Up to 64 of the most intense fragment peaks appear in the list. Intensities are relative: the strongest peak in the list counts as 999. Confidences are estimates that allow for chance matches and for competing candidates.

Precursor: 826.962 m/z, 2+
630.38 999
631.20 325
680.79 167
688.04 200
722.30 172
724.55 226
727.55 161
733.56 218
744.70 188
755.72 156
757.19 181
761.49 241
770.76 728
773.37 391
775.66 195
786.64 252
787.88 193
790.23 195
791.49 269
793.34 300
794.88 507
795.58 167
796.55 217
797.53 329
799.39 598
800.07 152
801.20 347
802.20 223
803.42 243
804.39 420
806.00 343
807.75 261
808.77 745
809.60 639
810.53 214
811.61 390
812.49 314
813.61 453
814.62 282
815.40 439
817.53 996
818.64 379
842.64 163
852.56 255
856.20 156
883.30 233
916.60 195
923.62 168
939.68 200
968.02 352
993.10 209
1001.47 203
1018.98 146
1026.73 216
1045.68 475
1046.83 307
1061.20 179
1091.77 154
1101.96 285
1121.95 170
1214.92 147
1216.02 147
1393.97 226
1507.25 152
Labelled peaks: 630.38 = y5 | 842.64 = y7 | 1101.96 = y10 | 1214.92 = y11 | 722.30 = y13^2 | 770.76 = y14^2 | 724.55 = b7 | 811.61 = b8 | 1393.97 = b13 | 727.55 = y6-H2O | 1026.73 = y9-H2O | 631.20 = y5 isotope
Best hit: IPVEIGDSPDKEILK
Chance of being right: 95%
Mods: none | Chemical formula: C74H125N17O25 | Bond coverage: 8 of 14 | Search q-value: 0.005 | Species: Selaginella moellendorffii | Neutral mass: 1651.909 Da | Residues whose order the peaks leave open: V3-E4, G6-D7, P9-D10, K11-I13, L14-K15

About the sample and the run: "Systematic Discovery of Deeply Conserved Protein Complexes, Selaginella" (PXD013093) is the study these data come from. The sample material stems from Selaginella moellendorffii. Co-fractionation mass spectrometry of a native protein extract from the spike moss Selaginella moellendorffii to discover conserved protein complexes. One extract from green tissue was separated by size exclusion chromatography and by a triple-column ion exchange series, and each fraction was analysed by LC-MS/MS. Recorded for this sample: run type: fraction series; material: green tissue; extract: native protein extract, size exclusion chromatography; fraction: SEC fraction 04. Proteolytic enzyme: trypsin. Instrument for these spectra: Orbitrap Fusion Lumos. Fragment masses are of low resolution, good to about 0.5 m/z.